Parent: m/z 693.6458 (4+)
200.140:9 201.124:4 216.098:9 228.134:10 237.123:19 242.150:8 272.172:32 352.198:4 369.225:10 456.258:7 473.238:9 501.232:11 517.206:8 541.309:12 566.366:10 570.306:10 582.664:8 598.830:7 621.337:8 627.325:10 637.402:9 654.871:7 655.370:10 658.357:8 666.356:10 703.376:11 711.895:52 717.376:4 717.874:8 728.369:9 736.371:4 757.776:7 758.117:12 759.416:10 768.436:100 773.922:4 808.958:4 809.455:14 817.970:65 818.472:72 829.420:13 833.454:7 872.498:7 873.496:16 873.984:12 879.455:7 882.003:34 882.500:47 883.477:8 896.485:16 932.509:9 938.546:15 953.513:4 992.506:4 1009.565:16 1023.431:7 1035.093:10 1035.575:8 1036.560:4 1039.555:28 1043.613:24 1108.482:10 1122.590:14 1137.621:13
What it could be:
1) GDTNIK[Carbamidomethyl]PILQVINIRPITTGNSPPR: 0.75
2) [Carbamidomethyl]-GDTNIKPILQVINIRPITTGNSPPR: 0.05
3) GD[Carbamidomethyl]TNIKPILQVINIRPITTGNSPPR: 0.05
Same sequence; the site is what is uncertain.
Protein match: Replication protein A 70 kDa DNA-binding subunit (RPA1, P27694)
Assignments, assuming the first: 200.140 (int NI-CO) | 216.098 (int TN) | 228.134 (int NI) | 242.150 (int LQ) | 272.172 (y2) | 352.198 (y3-NH3) | 369.225 (y3) | 456.258 (y4) | 473.238 (a5) | 501.232 (b5) | 570.306 (y5) | 627.325 (y6) | 654.871 (y12++) | 655.370 (y12++ isotope) | 703.376 (y13-NH3++) | 711.895 (y13++) | 728.369 (y7) | 757.776 (y20+++) | 758.117 (y20+++ isotope) | 768.436 (y14++) | 808.958 (y15-H2O++) | 809.455 (y15-NH3++) | 817.970 (y15++) | 818.472 (y15++ isotope) | 829.420 (y8) | 873.496 (y16-NH3++) | 879.455 (b8-NH3) | 882.003 (y16++) | 882.500 (y16++ isotope) | 896.485 (b8) | 938.546 (y17++) | 1009.565 (b9) | 1035.093 (y19-NH3++) | 1039.555 (y10) | 1043.613 (y19++) | 1137.621 (b10)

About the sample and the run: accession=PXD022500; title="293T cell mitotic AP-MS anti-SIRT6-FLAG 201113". The sample was obtained from Homo sapiens. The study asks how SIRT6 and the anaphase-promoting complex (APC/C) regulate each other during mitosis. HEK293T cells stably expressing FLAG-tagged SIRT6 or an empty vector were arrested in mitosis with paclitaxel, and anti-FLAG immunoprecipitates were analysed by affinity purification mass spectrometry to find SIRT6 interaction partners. Sample conditions: strain: HEK293T; material: cells; treatment: paclitaxel (mitotic arrest); time: mitosis; medium: DMEM with 10% fetal bovine serum; extract: anti-FLAG immunoprecipitation, in-gel digest. Peptides were produced with trypsin as the protease. The mass spectrometer used was Q Exactive HF, with HCD as the fragmentation method.